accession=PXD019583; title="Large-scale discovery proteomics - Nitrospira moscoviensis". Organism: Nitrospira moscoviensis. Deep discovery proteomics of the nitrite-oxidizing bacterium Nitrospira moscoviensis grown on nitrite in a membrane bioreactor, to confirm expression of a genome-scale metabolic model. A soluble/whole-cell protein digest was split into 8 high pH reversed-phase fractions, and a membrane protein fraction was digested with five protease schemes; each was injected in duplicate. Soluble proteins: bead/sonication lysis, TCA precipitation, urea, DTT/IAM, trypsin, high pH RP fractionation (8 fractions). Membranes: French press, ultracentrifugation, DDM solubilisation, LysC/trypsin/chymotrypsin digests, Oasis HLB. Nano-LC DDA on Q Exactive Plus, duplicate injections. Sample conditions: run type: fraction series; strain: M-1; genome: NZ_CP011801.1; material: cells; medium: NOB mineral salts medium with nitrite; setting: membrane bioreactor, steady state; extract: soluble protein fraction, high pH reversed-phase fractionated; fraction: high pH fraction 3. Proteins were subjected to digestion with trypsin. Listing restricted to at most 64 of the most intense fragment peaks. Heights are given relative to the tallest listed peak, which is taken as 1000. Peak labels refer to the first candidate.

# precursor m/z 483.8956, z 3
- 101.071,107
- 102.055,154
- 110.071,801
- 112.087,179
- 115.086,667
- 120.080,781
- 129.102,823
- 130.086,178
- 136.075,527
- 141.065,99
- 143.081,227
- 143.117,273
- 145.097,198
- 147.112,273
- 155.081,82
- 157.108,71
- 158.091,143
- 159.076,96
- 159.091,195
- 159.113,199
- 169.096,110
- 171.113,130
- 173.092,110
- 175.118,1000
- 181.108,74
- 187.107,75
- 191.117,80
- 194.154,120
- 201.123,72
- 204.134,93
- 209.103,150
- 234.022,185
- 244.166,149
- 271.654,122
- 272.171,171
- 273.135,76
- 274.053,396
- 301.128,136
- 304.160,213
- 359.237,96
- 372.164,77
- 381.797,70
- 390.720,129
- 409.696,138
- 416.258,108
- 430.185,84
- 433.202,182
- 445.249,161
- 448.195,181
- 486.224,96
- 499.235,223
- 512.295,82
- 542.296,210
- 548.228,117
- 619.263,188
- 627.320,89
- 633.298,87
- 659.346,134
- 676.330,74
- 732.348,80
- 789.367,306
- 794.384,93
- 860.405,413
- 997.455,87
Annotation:
- y1, 175.118
- y2, 304.160
- y3, 433.202
- y4, 548.228
- y5, 619.263
- y6, 732.348
- y7, 789.367
- y8, 860.405
- y9, 997.455
- y9 2+, 499.235
- b2, 143.081
- y1-H2O, 157.108
- y1-NH3, 158.091
- y5-H2O 2+, 301.128
- a2, 115.086
- int GL-CO, 143.117
- int GL, 171.113
- int HA-CO, 181.108
- int HA, 209.103
- int YHA, 372.164
- int FYH, 448.195
- immonium E, 102.055
- immonium H, 110.071
- immonium R-NH3, 112.087
- immonium F, 120.080
- immonium Y, 136.075
Candidates:
1. AAFYHAGLADEER | firm, 99%
Elemental formula: C64H92N18O21; Precursor error: -2.4 ppm; Cleavages seen: 10 of 12; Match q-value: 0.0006; Protein match: ATP-dependent DNA helicase RecQ (recQ, A0A0K2GIU9); Residues: 257-269; Order not fixed by the main ion series: F3-Y4